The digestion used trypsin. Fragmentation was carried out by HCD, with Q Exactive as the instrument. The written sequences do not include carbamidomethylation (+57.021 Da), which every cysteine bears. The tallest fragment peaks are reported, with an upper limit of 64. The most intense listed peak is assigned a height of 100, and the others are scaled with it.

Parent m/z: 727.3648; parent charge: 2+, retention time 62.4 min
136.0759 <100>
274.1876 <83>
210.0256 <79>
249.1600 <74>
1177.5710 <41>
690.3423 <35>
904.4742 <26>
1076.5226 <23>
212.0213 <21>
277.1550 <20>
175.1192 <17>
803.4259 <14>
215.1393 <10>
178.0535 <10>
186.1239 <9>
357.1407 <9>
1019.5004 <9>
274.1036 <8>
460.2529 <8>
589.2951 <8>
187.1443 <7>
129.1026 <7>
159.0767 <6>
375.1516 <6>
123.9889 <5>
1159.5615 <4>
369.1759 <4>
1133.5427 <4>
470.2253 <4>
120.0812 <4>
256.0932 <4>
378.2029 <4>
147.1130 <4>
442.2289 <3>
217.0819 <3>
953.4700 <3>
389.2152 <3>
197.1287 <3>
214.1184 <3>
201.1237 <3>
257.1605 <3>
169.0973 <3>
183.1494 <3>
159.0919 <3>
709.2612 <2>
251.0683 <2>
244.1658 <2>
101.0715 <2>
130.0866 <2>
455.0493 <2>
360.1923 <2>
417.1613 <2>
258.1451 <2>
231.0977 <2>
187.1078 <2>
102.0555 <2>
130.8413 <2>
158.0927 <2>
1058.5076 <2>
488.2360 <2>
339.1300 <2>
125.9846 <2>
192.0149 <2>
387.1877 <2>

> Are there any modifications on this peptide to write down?
Nope.

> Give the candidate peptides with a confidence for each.
  YLTGDTITEADVR (high, 99%)

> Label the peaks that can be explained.
m/z 102.06: imm(E)
m/z 136.08: imm(Y)
m/z 158.09: y1-NH3
m/z 159.08: int. TG
m/z 175.12: y1
m/z 187.14: int. LT-CO
m/z 197.13: int. LT-H2O
m/z 215.14: int. LT
m/z 217.08: int. DT
m/z 231.10: int. TE
m/z 249.16: a2
m/z 256.09: int. TGD-H2O
m/z 257.16: y2-NH3
m/z 274.10: int. TGD
m/z 274.19: y2
m/z 277.16: b2
m/z 360.19: b3-H2O
m/z 375.15: int. TGDT
m/z 378.20: b3
m/z 387.19: int. LTGD
m/z 389.22: y3
m/z 417.16: int. TEAD
m/z 460.25: y4
m/z 589.30: y5
m/z 690.34: y6
m/z 803.43: y7
m/z 904.47: y8
m/z 1019.50: y9
m/z 1058.51: y10-H2O
m/z 1076.52: y10
m/z 1159.56: y11-H2O
m/z 1177.57: y11

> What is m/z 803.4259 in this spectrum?
m/z 803.4259 is identified as y7, representing the last 7 residues (ITEADVR), charge 1+.

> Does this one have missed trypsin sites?
No missed cleavages.

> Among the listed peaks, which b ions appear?
b2 and b3.